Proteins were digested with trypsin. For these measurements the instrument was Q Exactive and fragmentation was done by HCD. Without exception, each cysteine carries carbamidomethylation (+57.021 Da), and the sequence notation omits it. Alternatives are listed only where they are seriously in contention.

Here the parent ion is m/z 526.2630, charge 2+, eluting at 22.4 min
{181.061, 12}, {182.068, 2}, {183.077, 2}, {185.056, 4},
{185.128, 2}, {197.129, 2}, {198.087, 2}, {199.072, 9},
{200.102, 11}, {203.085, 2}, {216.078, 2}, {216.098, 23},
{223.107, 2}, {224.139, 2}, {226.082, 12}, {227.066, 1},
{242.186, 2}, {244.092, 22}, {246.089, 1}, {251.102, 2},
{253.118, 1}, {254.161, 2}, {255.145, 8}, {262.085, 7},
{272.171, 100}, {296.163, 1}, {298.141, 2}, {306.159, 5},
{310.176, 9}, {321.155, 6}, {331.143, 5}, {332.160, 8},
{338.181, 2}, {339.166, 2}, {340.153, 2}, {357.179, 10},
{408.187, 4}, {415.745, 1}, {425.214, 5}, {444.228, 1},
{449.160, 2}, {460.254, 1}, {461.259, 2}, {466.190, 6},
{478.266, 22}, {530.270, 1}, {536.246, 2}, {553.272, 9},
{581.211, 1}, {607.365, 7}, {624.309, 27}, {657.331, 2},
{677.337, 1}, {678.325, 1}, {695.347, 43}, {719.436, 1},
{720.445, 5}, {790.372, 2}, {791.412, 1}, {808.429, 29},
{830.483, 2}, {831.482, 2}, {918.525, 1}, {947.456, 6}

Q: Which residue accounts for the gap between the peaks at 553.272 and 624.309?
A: Gap: 71.037 | Match: alanine (A) | Residue mass: 71.037

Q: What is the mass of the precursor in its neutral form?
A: The calculation (m/z − 1.00728) × 2 returns 1050.511 Da.

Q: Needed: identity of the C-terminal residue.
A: Arginine, R.

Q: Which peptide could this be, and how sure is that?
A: NELAAQSYR, probability 0.99

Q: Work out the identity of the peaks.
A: 185.13 internal LA | 200.10 internal AQ | 216.10 a2 | 223.11 internal SY-CO | 226.08 b2-H2O | 227.07 b2-NH3 | 244.09 b2 | 251.10 internal SY | 321.16 y2-NH3 | 338.18 y2 | 339.17 b3-H2O | 340.15 b3-NH3 | 357.18 b3 | 408.19 y3-NH3 | 425.21 y3 | 536.25 y4-NH3 | 553.27 y4 | 624.31 y5 | 677.34 y6-H2O | 678.33 y6-NH3 | 695.35 y6 | 808.43 y7

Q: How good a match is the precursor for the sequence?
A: Using the theoretical m/z of 526.2620, one obtains an error of +1.9 ppm.

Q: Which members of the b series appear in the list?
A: b2 and b3.

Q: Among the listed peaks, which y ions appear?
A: y2, y3, y4, y5, y6 and y7.